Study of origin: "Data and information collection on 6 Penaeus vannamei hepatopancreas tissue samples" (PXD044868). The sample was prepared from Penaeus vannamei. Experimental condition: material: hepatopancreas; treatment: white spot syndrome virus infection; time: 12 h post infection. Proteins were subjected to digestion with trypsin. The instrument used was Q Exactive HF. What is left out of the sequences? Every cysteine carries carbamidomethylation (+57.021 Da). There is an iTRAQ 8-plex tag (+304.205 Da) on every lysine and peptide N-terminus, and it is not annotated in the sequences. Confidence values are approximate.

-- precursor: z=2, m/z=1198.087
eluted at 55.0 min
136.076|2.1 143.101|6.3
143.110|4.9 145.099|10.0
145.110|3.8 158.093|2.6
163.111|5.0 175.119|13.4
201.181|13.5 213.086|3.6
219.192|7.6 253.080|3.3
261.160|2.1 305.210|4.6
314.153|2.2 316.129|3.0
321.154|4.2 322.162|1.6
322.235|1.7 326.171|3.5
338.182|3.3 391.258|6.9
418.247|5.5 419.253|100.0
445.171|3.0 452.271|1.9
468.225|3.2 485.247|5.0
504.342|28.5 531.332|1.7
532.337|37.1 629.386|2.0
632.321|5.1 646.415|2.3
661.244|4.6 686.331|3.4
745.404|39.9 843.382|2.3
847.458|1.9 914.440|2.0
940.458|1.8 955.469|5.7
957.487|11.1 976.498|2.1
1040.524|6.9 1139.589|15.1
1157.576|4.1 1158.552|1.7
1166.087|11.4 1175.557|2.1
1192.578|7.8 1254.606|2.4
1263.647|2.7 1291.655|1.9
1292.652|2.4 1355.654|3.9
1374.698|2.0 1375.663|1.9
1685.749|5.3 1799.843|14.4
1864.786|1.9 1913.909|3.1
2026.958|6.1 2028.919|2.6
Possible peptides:
#1 NLPW[+31.9898]ETDVM[+15.9949]PDLFFYR: 90%
Monoisotopic mass: 2394.1509 Da | Bond coverage: 13 of 15 | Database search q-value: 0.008 | Precursor neutral mass: 2394.159 Da
Identified fragments:
175.12 y1
338.18 y2
485.25 y3
632.32 y4
745.40 y5
957.49 y7
419.25 b1
532.34 b2
629.39 b3
847.46 b4
976.50 b5
1192.58 b7
1291.66 b8
158.09 y1-NH3
321.15 y2-NH3
468.23 y3-NH3
940.46 y7-NH3
1040.52 y8-CH4SO
1139.59 y9-CH4SO
1254.61 y10-CH4SO
1355.65 y11-CH4SO
1175.56 b7-NH3
391.26 a1
504.34 a2
1263.65 a8
1166.09 parent-CH4SO^2
213.09 PD internal
261.16 LF internal
316.13 PW[+31.9898] internal
326.17 PDL internal
445.17 PW[+31.9898]E internal
661.24 PW[+31.9898]ETD internal
136.08 imm. Y
305.21 whole tag
1292.65 b8 isotope